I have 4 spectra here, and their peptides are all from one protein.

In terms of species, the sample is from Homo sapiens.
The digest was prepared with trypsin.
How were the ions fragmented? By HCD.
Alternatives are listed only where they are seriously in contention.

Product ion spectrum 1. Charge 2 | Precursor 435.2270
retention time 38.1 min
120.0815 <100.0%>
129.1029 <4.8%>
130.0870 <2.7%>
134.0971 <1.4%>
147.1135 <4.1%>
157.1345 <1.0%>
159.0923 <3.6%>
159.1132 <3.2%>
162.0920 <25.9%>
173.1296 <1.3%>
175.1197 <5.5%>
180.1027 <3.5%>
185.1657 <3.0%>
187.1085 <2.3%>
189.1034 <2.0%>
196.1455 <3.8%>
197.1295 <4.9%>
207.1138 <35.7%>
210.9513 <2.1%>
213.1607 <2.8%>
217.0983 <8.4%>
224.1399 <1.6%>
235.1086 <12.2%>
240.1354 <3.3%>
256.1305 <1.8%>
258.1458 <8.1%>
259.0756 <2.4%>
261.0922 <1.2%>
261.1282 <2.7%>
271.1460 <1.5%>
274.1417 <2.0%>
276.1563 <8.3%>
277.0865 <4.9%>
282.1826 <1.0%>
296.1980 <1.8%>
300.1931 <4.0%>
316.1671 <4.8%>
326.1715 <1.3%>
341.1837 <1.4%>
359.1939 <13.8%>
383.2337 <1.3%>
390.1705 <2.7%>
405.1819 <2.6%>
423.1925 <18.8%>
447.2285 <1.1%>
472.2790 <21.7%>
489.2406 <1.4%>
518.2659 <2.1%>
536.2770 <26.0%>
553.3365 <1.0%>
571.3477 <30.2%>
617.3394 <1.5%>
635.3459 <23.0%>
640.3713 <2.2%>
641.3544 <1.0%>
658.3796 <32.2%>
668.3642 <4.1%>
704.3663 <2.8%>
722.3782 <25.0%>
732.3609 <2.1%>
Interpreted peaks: 147.1135 [y1 +K] | 276.1563 [y2 +E] | 423.1925 [y3 +M(+15.99)] | 536.2770 [y4 +L] | 635.3459 [y5 +V] | 722.3782 [y6 +S] | 235.1086 [b2 +FS] | 129.1029 [y1-H2O] | 130.0870 [y1-NH3] | 258.1458 [y2-H2O] | 359.1939 [y3-CH4SO] | 405.1819 [y3-H2O] | 472.2790 [y4-CH4SO] | 518.2659 [y4-H2O] | 571.3477 [y5-CH4SO] | 617.3394 [y5-H2O] | 658.3796 [y6-CH4SO] | 704.3663 [y6-H2O] | 217.0983 [b2-H2O] | 316.1671 [b3-H2O] | 207.1138 [a2] | 159.1132 [internal SV-CO] | 185.1657 [internal VL-CO] | 187.1085 [internal SV] | 213.1607 [internal VL] | 259.0756 [internal M(+15.99)E-H2O] | 261.1282 [internal LM(+15.99)] | 277.0865 [internal M(+15.99)E] | 282.1826 [internal SVL-H2O] | 300.1931 [internal SVL] | 390.1705 [internal LM(+15.99)E] | 447.2285 [internal SVLM(+15.99)] | 489.2406 [internal VLM(+15.99)E] | 120.0815 [Imm-F]
Possible peptides:
1) FSVLM(+15.99)EK | very strong, 99%

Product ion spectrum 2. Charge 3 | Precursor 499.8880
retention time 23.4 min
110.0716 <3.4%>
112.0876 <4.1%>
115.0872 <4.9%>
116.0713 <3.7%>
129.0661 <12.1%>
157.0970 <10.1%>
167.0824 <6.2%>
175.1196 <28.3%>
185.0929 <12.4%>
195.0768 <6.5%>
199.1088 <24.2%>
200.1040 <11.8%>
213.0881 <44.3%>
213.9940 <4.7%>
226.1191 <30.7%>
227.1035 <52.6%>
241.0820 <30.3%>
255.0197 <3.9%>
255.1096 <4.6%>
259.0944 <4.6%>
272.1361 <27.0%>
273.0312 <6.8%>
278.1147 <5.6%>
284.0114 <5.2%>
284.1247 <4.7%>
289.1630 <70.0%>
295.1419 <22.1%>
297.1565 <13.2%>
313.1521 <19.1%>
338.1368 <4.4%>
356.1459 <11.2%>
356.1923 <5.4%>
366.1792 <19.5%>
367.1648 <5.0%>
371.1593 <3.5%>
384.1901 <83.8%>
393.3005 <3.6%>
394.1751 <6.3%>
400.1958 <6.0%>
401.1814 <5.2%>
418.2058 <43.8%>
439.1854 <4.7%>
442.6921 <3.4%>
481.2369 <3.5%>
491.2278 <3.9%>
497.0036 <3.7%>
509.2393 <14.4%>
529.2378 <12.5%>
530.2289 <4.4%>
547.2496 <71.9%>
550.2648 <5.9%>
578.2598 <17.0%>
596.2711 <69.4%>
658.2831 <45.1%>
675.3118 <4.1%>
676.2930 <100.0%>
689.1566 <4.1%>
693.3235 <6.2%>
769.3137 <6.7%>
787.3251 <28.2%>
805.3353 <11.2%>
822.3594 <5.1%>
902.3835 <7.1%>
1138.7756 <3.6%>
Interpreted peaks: 175.1196 [y1 +R] | 289.1630 [y2 +N] | 418.2058 [y3 +E] | 547.2496 [y4 +E] | 676.2930 [y5 +E] | 805.3353 [y6 +E] | 902.3835 [y7 +P] | 185.0929 [b2 +SP] | 313.1521 [b3 +Q] | 384.1901 [b4 +A] | 596.2711 [b6 +PD] | 693.3235 [b7 +P] | 822.3594 [b8 +E] | 272.1361 [y2-NH3] | 400.1958 [y3-H2O] | 401.1814 [y3-NH3] | 529.2378 [y4-H2O] | 658.2831 [y5-H2O] | 787.3251 [y6-H2O] | 442.6921 [y7-H2O++] | 167.0824 [b2-H2O] | 295.1419 [b3-H2O] | 366.1792 [b4-H2O] | 367.1648 [b4-NH3] | 578.2598 [b6-H2O] | 675.3118 [b7-H2O] | 157.0970 [a2] | 356.1923 [a4] | 199.1088 [internal PE-CO] | 200.1040 [internal QA] | 213.0881 [internal PD] | 226.1191 [internal PQ] | 227.1035 [internal PE] | 241.0820 [internal EE-H2O] | 259.0944 [internal EE] | 284.1247 [internal APD] | 297.1565 [internal PQA] | 338.1368 [internal PEE-H2O] | 356.1459 [internal PEE] | 439.1854 [internal PDPE] | 509.2393 [internal PQAPD] | 112.0876 [Imm-R-NH3]
Possible peptides:
1) SPQAPDPEEEENR | very strong, 98%

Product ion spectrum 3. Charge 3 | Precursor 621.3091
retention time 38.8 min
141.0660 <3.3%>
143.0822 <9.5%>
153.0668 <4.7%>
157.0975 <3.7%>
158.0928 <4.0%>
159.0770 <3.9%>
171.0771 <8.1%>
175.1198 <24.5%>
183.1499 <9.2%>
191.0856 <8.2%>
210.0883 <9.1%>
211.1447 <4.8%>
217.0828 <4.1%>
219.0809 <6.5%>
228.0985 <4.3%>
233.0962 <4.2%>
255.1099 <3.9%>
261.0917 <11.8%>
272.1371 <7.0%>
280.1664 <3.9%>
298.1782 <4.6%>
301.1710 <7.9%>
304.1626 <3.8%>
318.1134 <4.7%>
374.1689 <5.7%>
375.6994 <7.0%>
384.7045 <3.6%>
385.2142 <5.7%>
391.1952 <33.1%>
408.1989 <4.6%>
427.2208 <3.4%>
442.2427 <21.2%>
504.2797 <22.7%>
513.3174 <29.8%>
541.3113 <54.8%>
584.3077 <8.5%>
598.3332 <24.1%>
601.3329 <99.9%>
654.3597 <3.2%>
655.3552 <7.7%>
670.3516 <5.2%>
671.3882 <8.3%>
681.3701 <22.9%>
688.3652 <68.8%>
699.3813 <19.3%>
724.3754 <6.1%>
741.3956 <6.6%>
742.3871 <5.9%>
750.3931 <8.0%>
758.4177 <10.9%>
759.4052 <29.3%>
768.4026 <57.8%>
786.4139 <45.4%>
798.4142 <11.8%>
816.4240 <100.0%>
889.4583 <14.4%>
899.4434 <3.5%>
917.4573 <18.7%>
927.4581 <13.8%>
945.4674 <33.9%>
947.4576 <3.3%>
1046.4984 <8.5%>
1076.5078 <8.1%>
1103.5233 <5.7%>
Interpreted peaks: 175.1198 [y1 +R] | 304.1626 [y2 +E] | 391.1952 [y3 +S] | 504.2797 [y4 +L] | 601.3329 [y5 +P] | 301.1710 [y5++] | 688.3652 [y6 +S] | 759.4052 [y7 +A] | 816.4240 [y8 +G] | 945.4674 [y9 +E] | 1076.5078 [y10 +M] | 272.1371 [b2 +RD] | 442.2427 [b4 +LG] | 541.3113 [b5 +V] | 598.3332 [b6 +G] | 699.3813 [b7 +T] | 786.4139 [b8 +S] | 917.4573 [b9 +M] | 1046.4984 [b10 +E] | 1103.5233 [b11 +G] | 158.0928 [y1-NH3] | 374.1689 [y3-NH3] | 584.3077 [y5-NH3] | 670.3516 [y6-H2O] | 741.3956 [y7-H2O] | 798.4142 [y8-H2O] | 927.4581 [y9-H2O] | 255.1099 [b2-NH3] | 681.3701 [b7-H2O] | 768.4026 [b8-H2O] | 384.7045 [b8-H2O++] | 899.4434 [b9-H2O] | 513.3174 [a5] | 671.3882 [a7] | 758.4177 [a8] | 889.4583 [a9] | 141.0660 [internal GT-H2O] | 157.0975 [internal GV] | 159.0770 [internal GT] | 183.1499 [internal PL-CO] | 191.0856 [internal SM-CO] | 211.1447 [internal PL] | 217.0828 [internal SE] | 219.0809 [internal SM] | 233.0962 [internal ME-CO] | 261.0917 [internal ME] | 280.1664 [internal SPL-H2O] | 298.1782 [internal SPL] | 318.1134 [internal MEG] | 427.2208 [internal PLSE]
Possible peptides:
1) RDLGVGTSMEGASPLSER | very strong, 99%

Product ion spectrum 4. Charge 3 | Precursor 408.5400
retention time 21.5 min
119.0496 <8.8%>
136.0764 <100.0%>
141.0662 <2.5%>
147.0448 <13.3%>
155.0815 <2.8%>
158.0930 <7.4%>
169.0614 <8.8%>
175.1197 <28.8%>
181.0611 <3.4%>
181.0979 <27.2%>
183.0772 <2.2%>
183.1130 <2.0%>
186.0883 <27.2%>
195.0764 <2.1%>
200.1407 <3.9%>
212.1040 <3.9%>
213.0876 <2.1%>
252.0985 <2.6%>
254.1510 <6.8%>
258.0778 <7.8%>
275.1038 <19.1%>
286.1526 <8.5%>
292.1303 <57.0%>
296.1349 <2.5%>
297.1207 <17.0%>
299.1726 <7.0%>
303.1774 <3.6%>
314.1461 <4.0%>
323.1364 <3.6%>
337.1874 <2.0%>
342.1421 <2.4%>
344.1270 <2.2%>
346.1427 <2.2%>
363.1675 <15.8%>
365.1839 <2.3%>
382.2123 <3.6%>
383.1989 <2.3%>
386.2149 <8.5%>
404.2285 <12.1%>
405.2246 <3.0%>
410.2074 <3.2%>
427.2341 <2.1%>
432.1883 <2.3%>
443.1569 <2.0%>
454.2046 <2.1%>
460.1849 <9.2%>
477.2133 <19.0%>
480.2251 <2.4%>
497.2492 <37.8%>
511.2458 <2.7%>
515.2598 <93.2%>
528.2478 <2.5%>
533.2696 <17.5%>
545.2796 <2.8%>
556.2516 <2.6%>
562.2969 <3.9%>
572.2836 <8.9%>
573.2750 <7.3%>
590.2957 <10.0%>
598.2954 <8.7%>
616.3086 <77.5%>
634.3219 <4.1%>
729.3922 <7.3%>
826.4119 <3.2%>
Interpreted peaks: 175.1197 [y1 +R] | 303.1774 [y2 +Q] | 404.2285 [y3 +T] | 533.2696 [y4 +E] | 634.3219 [y5 +T] | 292.1303 [b2 +YQ] | 363.1675 [b3 +A] | 477.2133 [b4 +N] | 590.2957 [b5 +I] | 158.0930 [y1-NH3] | 286.1526 [y2-NH3] | 386.2149 [y3-H2O] | 515.2598 [y4-H2O] | 616.3086 [y5-H2O] | 729.3922 [y6-H2O] | 275.1038 [b2-NH3] | 346.1427 [b3-NH3] | 460.1849 [b4-NH3] | 572.2836 [b5-H2O] | 573.2750 [b5-NH3] | 562.2969 [a5] | 186.0883 [internal AN] | 299.1726 [internal ANI] | 314.1461 [internal QAN] | 427.2341 [internal QANI] | 136.0764 [Imm-Y]
Possible peptides:
1) YQANITETQR | very strong, 99%

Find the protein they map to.
Fanconi anemia group E protein (FANCE, Q9HB96).

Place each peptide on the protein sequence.
RDLGVGTSMEGASPLSER (142-159), SPQAPDPEEEENR (180-192), FSVLMEK (469-475), YQANITETQR (500-509).

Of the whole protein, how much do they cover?
Residue count: 48 covered of 536 total (9%).